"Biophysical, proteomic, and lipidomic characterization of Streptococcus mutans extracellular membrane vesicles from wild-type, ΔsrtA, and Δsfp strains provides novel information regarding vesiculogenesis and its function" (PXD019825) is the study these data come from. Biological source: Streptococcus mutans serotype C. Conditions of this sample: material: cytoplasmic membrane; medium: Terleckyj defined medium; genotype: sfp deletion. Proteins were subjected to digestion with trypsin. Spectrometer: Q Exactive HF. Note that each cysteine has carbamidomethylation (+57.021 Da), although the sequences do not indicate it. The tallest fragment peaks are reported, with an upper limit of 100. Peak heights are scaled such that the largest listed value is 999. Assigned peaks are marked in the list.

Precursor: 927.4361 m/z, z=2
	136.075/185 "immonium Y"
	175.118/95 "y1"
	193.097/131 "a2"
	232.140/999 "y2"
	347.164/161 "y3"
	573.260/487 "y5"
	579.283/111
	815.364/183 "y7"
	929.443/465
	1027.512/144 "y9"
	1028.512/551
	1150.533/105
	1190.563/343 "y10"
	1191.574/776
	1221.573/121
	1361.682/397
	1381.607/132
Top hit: GYDSAGIYVINQPEN(deam)GR [90%]
Mods: deamidation on N15
Molecular formula: C80H120N22O29
Monoisotopic mass: 1852.8592 Da
Explained intensity: 51%
Backbone bonds with an ion: 7 of 16
Protein match: Glutamine--fructose-6-phosphate aminotransferase [isomerizing] (glmS, Q8DTY0)
Location: 28-44
Observed mass: 1852.858 Da
Order not fixed by the main ion series: G1-I7, V9-I10, N11-Q12, P13-E14